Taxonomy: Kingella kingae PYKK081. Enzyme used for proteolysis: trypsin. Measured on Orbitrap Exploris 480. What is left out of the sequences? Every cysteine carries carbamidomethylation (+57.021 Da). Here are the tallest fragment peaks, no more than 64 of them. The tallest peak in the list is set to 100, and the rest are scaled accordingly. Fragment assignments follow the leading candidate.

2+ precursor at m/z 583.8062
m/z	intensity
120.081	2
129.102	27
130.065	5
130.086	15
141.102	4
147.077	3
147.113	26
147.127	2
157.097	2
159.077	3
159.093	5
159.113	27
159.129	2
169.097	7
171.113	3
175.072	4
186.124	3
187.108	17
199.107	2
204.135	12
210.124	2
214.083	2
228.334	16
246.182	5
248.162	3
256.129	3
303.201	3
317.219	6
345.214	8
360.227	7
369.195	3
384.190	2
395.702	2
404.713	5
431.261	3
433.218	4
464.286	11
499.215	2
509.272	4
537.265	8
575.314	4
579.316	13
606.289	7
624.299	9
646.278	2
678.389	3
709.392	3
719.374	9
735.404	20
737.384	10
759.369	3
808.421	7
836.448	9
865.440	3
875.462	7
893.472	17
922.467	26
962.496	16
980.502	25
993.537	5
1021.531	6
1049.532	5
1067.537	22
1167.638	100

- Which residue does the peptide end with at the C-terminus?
  The residue is lysine (K).

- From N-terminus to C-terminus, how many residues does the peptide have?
  12 amino acid residues.

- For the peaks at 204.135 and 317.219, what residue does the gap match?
  The gap amounts to 113.084; the matching residue is leucine or isoleucine (L/I) at residue mass 113.084.

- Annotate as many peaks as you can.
  147.113 = y1; 204.135 = y2; 317.219 = y3; 464.286 = y4; 579.316 = y5; 678.389 = y6; 735.404 = y7; 836.448 = y8; 893.472 = y9; 980.502 = y10; 1067.537 = y11; 187.108 = b2; 129.102 = y1-H2O; 130.086 = y1-NH3; 186.124 = y2-H2O; 875.462 = y9-H2O; 962.496 = y10-H2O; 1049.532 = y11-H2O; 169.097 = b2-H2O; 256.129 = b3-H2O; 159.113 = a2; 147.077 = int. SS-CO; 157.097 = int. GV; 159.077 = int. GT; 171.113 = int. LG; 175.072 = int. SS; 120.081 = Imm-F

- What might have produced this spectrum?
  {"VSSGTGVDFLGK": 0.99}